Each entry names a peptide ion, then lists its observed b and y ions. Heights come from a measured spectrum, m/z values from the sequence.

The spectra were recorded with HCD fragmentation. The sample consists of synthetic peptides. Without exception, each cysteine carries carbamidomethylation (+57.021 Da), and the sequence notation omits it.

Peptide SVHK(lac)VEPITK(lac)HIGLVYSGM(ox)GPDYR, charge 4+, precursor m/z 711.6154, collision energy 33
175.1190 11 y1
275.6346 13 y4^2+
304.1454 7 y5^2+
324.1666 28 b3
338.1823 100 y2
376.7005 3 b6^2+
377.6631 6 y6^2+
406.1738 4 y7^2+
425.2269 6 b7^2+
449.6898 4 y8^2+
453.2092 11 y3
481.7689 3 b8^2+
524.2827 38 b4
524.2911 38 b13^3+
531.2215 4 y9^2+
550.2620 25 y4
607.2834 88 y5
623.3511 33 b5
632.3508 3 b10^2+
649.3630 3 b16^3+
678.3737 2 b17^3+
700.8802 22 b11^2+
752.3937 41 b6
754.3188 14 y6
757.4223 15 b12^2+
785.9330 46 b13^2+
811.3403 32 y7
842.4750 68 b14^2+
849.4465 2 b7
892.0093 50 b15^2+
898.3723 29 y8
962.5306 7 b8
973.5410 7 b16^2+
1045.5676 6 b18^2+
1061.4357 10 y9
1063.5782 4 b9
1263.6943 11 b10

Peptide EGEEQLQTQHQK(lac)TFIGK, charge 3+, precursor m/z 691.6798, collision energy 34
147.1128 21 y1
187.0713 26 b2
204.1343 100 y2
316.1139 18 b3
317.2183 39 y3
383.2289 71 y6^2+
464.2867 21 y4
515.7877 29 y8^2+
565.3344 23 y5
630.3408 41 y10^2+
694.3701 26 y11^2+
750.9121 43 y12^2+
765.4505 19 y6
814.9414 7 y13^2+
879.4626 15 y14^2+
893.5091 22 y7
1030.5680 37 y8
1158.6266 10 y9
1259.6743 19 y10
1387.7328 7 y11

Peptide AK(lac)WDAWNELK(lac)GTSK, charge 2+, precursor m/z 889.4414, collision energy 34
147.1128 12 y1
234.1448 14 y2
272.1605 100 b2
335.1925 8 y3
392.2140 45 y4
458.2398 11 b3
573.2667 10 b4
592.3301 44 y5
603.3117 1 y10^2+
644.3038 10 b5
705.4141 26 y6
830.3832 4 b6
834.4567 15 y7
948.4996 44 y8
1073.4686 2 b8
1134.5790 34 y9
1205.6161 29 y10
1320.6431 34 y11
1506.7223 31 y12

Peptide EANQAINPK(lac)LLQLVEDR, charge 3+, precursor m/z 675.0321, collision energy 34
175.1190 48 y1
201.0870 4 b2
290.1459 32 y2
315.1299 5 b3
419.1885 29 y3
443.1885 10 b4
514.2256 28 b5
518.2569 51 y4
519.7643 3 b9^2+
627.3097 17 b6
631.3409 64 y5
641.8719 39 y10^2+
741.3526 15 b7
759.3995 76 y6
838.4053 4 b8
872.4836 98 y7
947.5233 2 y16^2+
985.5677 100 y8
1038.5215 8 b9
1151.6055 4 b10
1185.6837 11 y9
1282.7366 25 y10
1396.7794 5 y11

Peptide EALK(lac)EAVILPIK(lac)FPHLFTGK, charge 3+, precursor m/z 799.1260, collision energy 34
147.1128 14 y1
201.0870 36 b2
204.1343 9 y2
305.1819 11 y3
314.1711 8 b3
351.7003 2 y6^2+
400.2267 4 y7^2+
452.2504 14 y4
514.2871 14 b4
565.3344 12 y5
573.8190 7 y9^2+
630.3610 2 y10^2+
643.3297 11 b5
678.8873 53 y11^2+
702.3933 12 y6
714.3668 12 b6
735.4294 15 y12^2+
798.9660 7 b13^2+
799.4461 81 y7
813.4352 16 b7
926.5193 6 b8
946.5145 35 y8
1039.6034 2 b9
1136.6561 2 b10
1146.6306 32 y9
1259.7147 11 y10
1356.7675 100 y11
1469.8514 12 y12
1582.9355 5 y13

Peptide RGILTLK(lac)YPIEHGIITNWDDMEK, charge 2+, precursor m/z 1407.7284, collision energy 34
147.1128 6 y1
276.1554 8 y2
327.2139 6 b3
407.1959 20 y3
440.2980 6 b4
522.2228 35 y4
541.3456 13 b5
637.2498 24 y5
654.4297 17 b6
823.3291 26 y6
854.5458 44 b7
889.0222 48 b15^2+
937.3720 17 y7
939.5460 9 b16^2+
996.5675 22 b17^2+
1017.6091 83 b8
1038.4197 39 y8
1089.6072 10 b18^2+
1114.6619 8 b9
1147.1206 25 b19^2+
1204.6340 49 b20^2+
1227.7460 34 b10
1334.6757 10 b22^2+
1356.7886 100 b11
1458.6682 21 y12
1587.7108 7 y13
1777.0371 11 b15
1797.8477 20 y15
1992.1277 7 b17

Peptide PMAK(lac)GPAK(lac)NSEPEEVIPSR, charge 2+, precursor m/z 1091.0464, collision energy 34
175.1190 27 y1
229.1005 31 b2
262.1510 6 y2
300.1376 34 b3
359.2037 100 y3
472.2878 24 y4
500.2537 27 b4
557.2752 12 b5
571.3562 13 y5
654.3279 3 b6
700.3988 11 y6
725.3651 4 b7
812.9125 5 y14^2+
925.4811 7 b8
926.4942 82 y8
1039.5240 4 b9
1055.5367 14 y9
1142.5688 32 y10
1255.5988 4 b11
1256.6117 52 y11
1456.7278 23 y12
1527.7649 8 y13
1624.8177 44 y14
1681.8391 64 y15
1822.8892 3 b16
1881.9552 6 y16
1952.9923 6 y17